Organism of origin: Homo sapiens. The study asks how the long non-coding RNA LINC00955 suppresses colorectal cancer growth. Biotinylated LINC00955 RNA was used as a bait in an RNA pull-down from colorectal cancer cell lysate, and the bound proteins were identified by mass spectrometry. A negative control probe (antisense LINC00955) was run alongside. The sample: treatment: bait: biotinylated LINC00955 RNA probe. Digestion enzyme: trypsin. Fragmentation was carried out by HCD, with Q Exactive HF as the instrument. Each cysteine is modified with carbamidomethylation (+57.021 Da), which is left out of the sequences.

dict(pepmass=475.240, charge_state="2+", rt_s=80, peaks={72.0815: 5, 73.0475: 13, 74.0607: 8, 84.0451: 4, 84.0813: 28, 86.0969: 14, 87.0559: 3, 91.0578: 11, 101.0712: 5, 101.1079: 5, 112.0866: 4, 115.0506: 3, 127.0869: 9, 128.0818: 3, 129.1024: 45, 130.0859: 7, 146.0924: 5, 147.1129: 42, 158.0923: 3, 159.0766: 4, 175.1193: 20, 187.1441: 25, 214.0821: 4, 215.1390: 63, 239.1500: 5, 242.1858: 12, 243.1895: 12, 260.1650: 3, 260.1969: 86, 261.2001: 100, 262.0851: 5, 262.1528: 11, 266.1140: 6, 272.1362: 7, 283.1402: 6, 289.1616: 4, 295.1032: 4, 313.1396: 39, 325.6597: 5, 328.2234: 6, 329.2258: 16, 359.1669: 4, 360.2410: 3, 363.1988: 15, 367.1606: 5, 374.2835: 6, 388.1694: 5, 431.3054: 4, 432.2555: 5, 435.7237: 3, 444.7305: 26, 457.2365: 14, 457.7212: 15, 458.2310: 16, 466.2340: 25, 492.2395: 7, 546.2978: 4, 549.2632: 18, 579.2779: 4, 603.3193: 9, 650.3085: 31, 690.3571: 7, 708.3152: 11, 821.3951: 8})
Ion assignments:
175.1193 y1
262.1528 y2
363.1988 y3
492.2395 y4
549.2632 y5
650.3085 y6
325.6597 y6 2+
821.3951 y7
458.2310 b4
158.0923 y1-NH3
283.1402 b2-NH3
101.0712 a1
466.2340 parent-H2O 2+
74.0607 immonium T
84.0451 immonium E-H2O
112.0866 immonium R-NH3
Match: QK[Carbamyl]TGETSR
Confidence: fairly high
Competing matches: [Carbamyl]-QKTGETSR [very low]
Too few site-determining ions to place the modification firmly.
Formula: C36H64N14O16 | Matched intensity: 21% | Bond coverage: 7 of 7 | Observed mass: 948.465 Da